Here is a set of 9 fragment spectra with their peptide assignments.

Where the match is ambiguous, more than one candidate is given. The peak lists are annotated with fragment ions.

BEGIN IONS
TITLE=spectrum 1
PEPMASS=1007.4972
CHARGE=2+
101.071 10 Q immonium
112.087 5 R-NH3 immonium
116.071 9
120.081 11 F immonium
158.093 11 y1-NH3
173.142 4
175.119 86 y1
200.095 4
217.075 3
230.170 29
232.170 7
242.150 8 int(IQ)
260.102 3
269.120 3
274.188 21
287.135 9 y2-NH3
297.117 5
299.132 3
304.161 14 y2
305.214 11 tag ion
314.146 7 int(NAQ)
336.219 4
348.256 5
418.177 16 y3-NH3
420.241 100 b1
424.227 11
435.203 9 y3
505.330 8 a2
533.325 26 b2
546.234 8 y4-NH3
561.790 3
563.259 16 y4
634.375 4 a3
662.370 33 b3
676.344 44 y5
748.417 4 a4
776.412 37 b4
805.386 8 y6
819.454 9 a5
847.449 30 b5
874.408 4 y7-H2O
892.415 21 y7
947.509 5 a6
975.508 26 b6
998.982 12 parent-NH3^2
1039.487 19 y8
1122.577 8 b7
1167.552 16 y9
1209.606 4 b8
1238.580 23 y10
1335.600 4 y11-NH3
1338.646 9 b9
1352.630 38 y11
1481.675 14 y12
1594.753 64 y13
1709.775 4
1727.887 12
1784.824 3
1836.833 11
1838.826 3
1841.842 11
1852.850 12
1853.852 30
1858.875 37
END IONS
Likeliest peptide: [TMTpro]-DLENAQFSEIQMER - 0.99
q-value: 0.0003
Protein match: Thiol S-methyltransferase TMT1B (TMT1B, Q6UX53)

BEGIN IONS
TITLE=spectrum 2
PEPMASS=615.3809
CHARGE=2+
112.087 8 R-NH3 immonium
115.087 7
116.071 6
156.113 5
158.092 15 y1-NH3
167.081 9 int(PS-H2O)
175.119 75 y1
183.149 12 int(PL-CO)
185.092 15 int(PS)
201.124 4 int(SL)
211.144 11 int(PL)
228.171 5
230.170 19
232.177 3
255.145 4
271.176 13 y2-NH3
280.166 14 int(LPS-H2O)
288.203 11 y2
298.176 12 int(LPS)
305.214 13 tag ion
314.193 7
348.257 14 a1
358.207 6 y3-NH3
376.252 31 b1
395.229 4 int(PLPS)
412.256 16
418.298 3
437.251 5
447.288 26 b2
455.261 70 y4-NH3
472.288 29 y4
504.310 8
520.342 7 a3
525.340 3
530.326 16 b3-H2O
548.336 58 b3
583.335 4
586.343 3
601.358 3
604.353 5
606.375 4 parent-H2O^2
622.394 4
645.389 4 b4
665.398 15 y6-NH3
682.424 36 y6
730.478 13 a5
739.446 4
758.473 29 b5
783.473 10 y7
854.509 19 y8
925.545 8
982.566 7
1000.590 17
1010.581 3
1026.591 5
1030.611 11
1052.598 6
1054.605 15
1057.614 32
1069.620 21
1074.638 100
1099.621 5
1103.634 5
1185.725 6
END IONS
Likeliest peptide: [TMTpro]-AATPLPSLR - 0.99
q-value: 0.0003
Protein match: TSC22 domain family protein 4 (TSC22D4, Q9Y3Q8)

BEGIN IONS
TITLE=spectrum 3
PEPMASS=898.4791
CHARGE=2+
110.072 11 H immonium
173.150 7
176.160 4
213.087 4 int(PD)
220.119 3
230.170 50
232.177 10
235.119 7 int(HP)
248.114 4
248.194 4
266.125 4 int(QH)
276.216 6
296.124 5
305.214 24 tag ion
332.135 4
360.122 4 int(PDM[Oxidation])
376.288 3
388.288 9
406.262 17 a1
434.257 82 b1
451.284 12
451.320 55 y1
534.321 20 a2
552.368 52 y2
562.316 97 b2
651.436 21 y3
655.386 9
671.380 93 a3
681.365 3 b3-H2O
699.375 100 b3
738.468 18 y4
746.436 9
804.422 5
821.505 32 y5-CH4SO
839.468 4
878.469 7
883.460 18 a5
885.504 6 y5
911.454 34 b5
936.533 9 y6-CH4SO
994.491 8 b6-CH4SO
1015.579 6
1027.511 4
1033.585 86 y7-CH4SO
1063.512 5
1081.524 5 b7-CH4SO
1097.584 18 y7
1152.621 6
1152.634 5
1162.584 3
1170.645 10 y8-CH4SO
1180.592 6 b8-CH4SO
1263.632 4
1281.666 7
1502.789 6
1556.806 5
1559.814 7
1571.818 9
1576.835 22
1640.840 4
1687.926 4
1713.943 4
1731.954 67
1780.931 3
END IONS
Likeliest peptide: [TMTpro]-EQHPDM[Oxidation]SVTK[TMTpro] - 0.99
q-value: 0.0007

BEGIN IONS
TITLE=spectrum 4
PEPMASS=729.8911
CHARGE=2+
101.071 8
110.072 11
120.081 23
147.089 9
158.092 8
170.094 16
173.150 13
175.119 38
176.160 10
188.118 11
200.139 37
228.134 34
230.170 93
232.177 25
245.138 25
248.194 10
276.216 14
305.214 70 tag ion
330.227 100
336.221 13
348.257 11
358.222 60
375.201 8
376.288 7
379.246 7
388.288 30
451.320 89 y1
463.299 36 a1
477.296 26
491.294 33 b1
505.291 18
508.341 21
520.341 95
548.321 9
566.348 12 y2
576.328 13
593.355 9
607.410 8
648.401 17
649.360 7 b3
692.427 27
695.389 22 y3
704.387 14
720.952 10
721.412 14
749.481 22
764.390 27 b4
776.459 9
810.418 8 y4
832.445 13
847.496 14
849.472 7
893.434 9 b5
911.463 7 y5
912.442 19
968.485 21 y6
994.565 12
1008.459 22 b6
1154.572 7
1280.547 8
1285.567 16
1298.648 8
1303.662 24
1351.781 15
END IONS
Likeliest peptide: [TMTpro]-WGTDEDK[TMTpro] - 0.99
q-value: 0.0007
Protein match: Annexin A3 (ANXA3, P12429)

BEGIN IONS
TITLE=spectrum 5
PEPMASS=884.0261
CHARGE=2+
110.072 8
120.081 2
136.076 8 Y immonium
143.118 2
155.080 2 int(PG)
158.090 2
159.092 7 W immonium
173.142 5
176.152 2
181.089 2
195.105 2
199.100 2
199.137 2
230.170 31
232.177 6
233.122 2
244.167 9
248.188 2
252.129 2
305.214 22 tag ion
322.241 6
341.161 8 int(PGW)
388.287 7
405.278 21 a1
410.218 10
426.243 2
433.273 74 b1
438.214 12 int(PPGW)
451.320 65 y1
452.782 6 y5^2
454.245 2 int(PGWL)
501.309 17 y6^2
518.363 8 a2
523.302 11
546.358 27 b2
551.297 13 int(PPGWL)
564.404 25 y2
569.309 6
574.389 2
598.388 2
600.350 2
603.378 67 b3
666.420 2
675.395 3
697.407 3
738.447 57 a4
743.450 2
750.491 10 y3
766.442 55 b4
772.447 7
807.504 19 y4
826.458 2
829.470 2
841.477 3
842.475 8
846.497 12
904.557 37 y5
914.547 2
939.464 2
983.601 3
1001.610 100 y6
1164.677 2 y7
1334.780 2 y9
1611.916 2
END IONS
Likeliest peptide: [TMTpro]-QLGYPPGWLK[TMTpro] - 0.99
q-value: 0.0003
Protein match: Zinc finger CCHC domain-containing protein 8 (ZCCHC8, Q6NZY4)

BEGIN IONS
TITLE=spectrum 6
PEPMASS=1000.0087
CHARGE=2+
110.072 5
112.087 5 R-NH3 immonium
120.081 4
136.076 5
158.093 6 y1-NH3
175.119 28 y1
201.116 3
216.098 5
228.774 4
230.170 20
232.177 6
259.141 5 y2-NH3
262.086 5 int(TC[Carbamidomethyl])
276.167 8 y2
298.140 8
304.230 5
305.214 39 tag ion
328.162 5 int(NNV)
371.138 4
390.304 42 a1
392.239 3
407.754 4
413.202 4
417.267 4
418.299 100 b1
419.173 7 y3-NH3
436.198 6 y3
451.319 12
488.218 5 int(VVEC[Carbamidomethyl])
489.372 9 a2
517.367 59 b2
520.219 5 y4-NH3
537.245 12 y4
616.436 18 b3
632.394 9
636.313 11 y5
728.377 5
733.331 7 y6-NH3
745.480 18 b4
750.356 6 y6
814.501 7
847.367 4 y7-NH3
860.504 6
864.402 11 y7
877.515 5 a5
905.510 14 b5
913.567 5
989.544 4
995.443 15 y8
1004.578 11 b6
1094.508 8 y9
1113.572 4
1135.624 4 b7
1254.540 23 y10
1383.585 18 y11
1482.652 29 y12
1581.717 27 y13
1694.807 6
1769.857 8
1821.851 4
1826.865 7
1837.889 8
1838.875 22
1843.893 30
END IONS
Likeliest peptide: [TMTpro]-LVVEC[Carbamidomethyl]VMNNVTC[Carbamidomethyl]TR - 0.99
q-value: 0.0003
Protein match: Fatty acid-binding protein 5 (FABP5, Q01469)

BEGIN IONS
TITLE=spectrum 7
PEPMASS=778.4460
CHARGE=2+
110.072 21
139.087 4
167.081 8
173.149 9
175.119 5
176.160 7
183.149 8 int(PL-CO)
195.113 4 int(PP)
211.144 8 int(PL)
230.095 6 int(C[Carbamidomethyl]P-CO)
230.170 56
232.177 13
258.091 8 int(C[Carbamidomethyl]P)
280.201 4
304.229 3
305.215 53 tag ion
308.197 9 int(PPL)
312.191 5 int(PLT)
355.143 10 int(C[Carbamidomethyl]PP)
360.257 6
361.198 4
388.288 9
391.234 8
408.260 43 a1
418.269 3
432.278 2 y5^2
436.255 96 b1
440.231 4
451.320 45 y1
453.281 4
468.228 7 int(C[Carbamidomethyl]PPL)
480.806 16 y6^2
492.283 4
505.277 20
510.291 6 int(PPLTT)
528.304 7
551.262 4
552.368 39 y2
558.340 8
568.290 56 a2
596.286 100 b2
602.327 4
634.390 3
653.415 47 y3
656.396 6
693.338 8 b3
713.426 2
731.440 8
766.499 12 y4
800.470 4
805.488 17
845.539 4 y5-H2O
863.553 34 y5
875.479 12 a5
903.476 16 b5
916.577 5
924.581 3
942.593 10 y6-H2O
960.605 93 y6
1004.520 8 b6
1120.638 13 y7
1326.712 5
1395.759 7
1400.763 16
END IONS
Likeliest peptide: [TMTpro]-MC[Carbamidomethyl]PPLTTK[TMTpro] - 0.99
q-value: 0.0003
Protein match: WD repeat-containing protein 11 (WDR11, Q9BZH6)

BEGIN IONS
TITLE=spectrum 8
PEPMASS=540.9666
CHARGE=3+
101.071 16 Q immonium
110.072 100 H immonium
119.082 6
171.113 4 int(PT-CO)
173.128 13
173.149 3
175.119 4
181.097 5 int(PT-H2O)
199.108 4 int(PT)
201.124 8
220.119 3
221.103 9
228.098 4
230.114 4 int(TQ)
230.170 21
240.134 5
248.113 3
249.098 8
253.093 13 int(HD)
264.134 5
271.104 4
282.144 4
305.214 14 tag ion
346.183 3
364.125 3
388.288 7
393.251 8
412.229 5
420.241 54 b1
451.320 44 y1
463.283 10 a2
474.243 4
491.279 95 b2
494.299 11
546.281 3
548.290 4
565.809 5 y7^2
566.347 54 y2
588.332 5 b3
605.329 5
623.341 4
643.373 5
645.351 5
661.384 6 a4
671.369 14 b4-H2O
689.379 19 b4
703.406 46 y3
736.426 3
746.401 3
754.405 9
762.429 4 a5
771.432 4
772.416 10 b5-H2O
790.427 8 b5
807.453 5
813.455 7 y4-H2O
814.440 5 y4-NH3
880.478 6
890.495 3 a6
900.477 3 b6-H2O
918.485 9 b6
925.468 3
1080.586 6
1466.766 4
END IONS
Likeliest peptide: [TMTpro]-DAPTTQHDK[TMTpro] - 0.99
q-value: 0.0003
Protein match: Wings apart-like protein homolog (WAPL, Q7Z5K2)

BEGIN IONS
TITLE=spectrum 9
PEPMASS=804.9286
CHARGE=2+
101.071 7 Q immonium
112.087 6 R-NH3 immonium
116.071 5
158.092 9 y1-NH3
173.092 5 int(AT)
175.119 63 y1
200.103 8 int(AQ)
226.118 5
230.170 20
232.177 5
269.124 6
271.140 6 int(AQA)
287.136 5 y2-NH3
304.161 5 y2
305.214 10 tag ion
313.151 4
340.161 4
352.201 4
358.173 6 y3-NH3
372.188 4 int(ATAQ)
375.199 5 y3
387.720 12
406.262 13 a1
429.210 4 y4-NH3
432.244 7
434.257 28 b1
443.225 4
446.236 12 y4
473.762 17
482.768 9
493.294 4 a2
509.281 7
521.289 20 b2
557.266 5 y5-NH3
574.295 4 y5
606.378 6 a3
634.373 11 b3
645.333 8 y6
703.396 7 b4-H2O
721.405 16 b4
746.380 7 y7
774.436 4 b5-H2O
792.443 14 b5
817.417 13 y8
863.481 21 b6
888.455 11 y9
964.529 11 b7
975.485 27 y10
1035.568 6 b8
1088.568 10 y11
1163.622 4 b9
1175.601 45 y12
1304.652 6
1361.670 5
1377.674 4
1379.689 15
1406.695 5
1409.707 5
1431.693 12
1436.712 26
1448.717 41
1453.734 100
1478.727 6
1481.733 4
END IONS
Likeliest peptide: [TMTpro]-ESLSAATAQAAER - 0.99
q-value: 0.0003
Protein match: Intermembrane lipid transfer protein VPS13C (VPS13C, Q709C8)

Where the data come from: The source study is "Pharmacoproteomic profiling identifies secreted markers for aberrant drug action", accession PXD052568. Origin (species): Homo sapiens. For digestion, trypsin was used.